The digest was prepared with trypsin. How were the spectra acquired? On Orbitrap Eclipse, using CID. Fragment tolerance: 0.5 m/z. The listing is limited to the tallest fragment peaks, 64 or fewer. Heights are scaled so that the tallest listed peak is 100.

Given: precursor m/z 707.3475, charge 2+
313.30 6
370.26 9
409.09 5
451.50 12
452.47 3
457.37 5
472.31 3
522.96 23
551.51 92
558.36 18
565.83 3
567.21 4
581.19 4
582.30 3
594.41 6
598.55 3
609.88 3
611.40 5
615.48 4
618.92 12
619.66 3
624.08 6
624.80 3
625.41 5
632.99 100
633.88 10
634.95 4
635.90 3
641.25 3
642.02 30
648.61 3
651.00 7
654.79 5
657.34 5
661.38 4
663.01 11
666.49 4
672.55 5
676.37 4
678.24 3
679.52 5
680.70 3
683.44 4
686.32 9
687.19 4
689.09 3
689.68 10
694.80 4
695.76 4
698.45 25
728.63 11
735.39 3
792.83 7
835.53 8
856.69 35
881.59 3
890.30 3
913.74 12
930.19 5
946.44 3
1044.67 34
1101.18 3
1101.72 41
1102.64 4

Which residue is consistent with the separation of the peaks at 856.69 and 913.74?
Gap 57.05: glycine (G), residue mass 57.02.

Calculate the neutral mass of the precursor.
Take the m/z, subtract 1.00728, multiply what remains by 2, and you get 1412.680 Da.

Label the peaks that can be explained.
y(2) = 313.30; y(3) = 370.26; y(5) = 558.36; y(6) = 686.32; b(2) = 615.48; b(3) = 728.63; b(4) = 856.69; b(5) = 913.74; b(6) = 1044.67; b(7) = 1101.72; p-H2O++ = 698.45; y(6) 13C = 687.19; b(7) 13C = 1102.64

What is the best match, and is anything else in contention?
1. [+304.2071]-YFLQGMGYM (99%)

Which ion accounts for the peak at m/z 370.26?
The identity of the m/z 370.26 peak is y(3): the last 3 residues (GYM), charge 1+.

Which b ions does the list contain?
b2, b3, b4, b5, b6 and b7.

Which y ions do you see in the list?
y2, y3, y5 and y6.

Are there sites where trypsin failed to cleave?
None were missed.